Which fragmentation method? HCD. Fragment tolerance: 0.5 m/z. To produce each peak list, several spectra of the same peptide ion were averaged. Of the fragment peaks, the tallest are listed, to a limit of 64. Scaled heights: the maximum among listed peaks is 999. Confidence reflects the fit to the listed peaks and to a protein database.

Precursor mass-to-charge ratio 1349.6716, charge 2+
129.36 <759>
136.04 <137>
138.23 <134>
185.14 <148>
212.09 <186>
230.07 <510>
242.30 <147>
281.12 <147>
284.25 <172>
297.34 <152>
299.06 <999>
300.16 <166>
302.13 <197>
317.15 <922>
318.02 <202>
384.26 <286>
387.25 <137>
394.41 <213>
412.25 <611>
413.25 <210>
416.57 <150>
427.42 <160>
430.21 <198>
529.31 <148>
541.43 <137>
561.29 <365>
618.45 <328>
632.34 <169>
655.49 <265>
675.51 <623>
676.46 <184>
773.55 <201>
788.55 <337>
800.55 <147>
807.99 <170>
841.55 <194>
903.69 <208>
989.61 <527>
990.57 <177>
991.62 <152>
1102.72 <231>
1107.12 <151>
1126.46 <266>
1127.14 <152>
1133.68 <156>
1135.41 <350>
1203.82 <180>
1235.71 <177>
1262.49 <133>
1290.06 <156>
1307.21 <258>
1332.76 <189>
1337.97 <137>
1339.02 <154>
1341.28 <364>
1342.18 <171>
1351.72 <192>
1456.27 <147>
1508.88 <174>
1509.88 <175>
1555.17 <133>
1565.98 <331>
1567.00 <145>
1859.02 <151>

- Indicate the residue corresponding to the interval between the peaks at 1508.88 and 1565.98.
  The spacing comes out at 57.10. That corresponds to glycine (G), residue mass 57.02.

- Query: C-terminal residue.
  It is lysine (K).

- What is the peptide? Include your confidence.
  DNSLKPADYEGGTFTISNLGGPFGIK [confident]

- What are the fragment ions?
  - y1-H2O, 129.36
- immonium Y, 136.04
- b2-H2O, 212.09
- b2, 230.07
- y2-H2O, 242.30
- b3-H2O or y3-H2O, 299.06
- b3 or y3, 317.15
- b4-H2O, 412.25
- b4, 430.21
- b5-NH3, 541.43
- y5, 561.29
- y6, 618.45
- b6, 655.49
- y7, 675.51
- y7 isotope, 676.46
- y8, 788.55
- b8, 841.55
- y10, 989.61
- y10 isotope, 990.57
- y11, 1102.72
- b10, 1133.68
- y22^2, 1135.41
- y12, 1203.82
- y13-H2O, 1332.76
- y15, 1508.88
- y15 isotope, 1509.88
- y16, 1565.98
- y16 isotope, 1567.00

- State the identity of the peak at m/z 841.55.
  The ion at m/z 841.55 is b8, corresponding to the first 8 residues (DNSLKPAD), charge 1+.

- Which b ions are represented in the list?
  b2, b4, b6, b8 and b10.